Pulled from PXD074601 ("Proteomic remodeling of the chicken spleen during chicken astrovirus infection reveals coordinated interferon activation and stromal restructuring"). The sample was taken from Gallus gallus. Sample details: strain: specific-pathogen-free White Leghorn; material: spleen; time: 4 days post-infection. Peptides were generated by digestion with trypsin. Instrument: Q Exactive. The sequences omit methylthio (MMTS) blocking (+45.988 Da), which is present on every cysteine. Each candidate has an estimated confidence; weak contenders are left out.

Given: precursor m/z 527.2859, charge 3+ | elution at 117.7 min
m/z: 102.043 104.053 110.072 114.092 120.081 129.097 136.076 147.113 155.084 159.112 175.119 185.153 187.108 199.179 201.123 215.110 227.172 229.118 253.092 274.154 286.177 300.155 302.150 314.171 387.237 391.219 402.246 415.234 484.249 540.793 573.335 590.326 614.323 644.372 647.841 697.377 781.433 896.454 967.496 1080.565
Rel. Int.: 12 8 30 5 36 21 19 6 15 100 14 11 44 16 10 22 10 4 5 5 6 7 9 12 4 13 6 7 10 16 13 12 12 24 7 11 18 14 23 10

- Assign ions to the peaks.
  {"y1 +R": 175.119, "y5": 573.335, "y6 +A": 644.372, "y7 +H": 781.433, "y7++": 391.219, "y8 +D": 896.454, "y9 +A": 967.496, "y9++": 484.249, "y10 +L": 1080.565, "y10++": 540.793, "y11++ +V": 590.326, "y12++ +D": 647.841, "y13++ +V": 697.377, "b2 +SV": 187.108, "b3 +V": 286.177, "y6-NH3++": 314.171, "a2": 159.112, "internal DH": 253.092, "internal LAD": 300.155, "H immonium": 110.072}

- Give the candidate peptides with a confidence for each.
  {"SVVDVLADHAGELVR": "99%"}

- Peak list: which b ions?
  b2 and b3.

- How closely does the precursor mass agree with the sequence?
  Calculation gives m/z 527.2861, hence an error of -0.4 ppm.

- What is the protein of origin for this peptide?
  Runt-related transcription factor (RUNX3, A0A1D5P8K0), residues 61 to 75; number of other genes with the same peptide: 1.

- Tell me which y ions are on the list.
  y1, y5, y6, y7, y8, y9, y10, y11, y12 and y13.